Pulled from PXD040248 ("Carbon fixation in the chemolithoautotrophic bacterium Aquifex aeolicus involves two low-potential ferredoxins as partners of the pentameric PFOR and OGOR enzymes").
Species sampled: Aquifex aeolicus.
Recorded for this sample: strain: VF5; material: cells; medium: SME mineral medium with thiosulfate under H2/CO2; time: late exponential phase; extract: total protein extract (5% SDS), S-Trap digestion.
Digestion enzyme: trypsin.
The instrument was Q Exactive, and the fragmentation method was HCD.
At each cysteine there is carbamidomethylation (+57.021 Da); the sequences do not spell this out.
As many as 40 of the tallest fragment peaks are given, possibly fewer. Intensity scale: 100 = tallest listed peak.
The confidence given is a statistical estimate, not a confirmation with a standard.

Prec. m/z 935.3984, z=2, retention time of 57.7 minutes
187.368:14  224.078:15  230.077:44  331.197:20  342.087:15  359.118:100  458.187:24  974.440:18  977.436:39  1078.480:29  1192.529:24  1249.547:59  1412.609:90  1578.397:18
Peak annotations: y3 +SPK 331.197 | y10 977.436 | y11 +T 1078.480 | y12 +N 1192.529 | y13 +G 1249.547 | y14 +Y 1412.609 | b2 +DN 230.077 | b3 +E 359.118 | b4 +V 458.187
Interpretation: DNEVYGNTGGQESGMSPK (0.90)
Modified residues: none
Error: -1.3 ppm
Explained intensity: 84%
Cleavages seen: 8 of 17
Organism: Aquifex aeolicus
Precursor neutral mass: 1868.782 Da
Cleavage: one end was not made by the enzyme
Order taken from the database: D1-N2, G9-M15, S16-K18